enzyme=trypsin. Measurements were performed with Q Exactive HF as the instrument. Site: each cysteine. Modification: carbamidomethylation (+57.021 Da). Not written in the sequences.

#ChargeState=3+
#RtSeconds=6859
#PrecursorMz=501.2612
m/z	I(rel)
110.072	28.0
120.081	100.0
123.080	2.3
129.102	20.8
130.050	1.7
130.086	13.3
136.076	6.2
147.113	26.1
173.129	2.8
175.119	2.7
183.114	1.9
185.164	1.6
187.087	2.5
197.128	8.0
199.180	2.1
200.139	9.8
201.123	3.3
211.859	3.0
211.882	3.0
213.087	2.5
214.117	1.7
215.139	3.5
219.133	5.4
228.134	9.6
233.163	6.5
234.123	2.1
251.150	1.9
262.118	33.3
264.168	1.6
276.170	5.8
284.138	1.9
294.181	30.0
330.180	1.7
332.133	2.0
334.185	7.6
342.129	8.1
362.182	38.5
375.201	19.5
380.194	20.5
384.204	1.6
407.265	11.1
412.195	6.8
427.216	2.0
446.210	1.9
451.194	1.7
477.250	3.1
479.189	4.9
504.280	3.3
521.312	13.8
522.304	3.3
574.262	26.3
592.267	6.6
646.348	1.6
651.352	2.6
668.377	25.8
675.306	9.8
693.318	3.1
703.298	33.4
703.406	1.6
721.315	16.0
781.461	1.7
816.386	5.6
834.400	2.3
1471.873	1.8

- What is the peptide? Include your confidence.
  #1 ELHPDEIFNLFK | high

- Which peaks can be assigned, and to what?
  110.07 imm H
120.08 imm F
129.10 y1-H2O
130.09 y1-NH3
147.11 y1
200.14 internal NL-CO
213.09 internal PD
215.14 a2
228.13 internal NL
234.12 internal FN-CO
251.15 internal LH
262.12 internal FN
276.17 y2-H2O
294.18 y2
342.13 internal PDE
362.18 b3-H2O
375.20 internal IFN
380.19 b3
407.27 y3
477.25 b4
479.19 internal HPDE
504.28 y4-NH3
521.31 y4
574.26 b5-H2O
592.27 b5
651.35 y5-NH3
668.38 y5
693.32 a6
703.30 b6-H2O
721.32 b6
781.46 y6
816.39 b7-H2O
834.40 b7

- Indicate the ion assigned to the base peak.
  The peak at m/z 120.081 comes from imm F, that is, the immonium ion of phenylalanine.

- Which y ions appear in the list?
  y1, y2, y3, y4, y5 and y6.